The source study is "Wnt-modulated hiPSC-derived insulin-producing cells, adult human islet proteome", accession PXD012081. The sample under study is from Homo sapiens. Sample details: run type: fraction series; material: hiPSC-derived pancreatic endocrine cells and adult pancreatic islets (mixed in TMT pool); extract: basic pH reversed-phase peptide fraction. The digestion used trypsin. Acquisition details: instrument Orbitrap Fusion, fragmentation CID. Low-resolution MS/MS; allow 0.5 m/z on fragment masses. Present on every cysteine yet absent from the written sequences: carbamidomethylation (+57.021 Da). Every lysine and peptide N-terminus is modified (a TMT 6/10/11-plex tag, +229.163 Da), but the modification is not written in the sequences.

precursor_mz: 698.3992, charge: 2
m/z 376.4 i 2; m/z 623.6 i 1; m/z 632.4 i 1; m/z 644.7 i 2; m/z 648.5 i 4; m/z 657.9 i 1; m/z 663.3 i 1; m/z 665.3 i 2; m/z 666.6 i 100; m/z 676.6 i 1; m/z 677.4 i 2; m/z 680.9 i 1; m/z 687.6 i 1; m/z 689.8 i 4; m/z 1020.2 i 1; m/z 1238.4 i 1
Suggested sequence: M[+15.9949]ESTNLVK
Match confidence: 0.60
Observed mass: 1394.784 Da
Matched peaks:
376.4 y1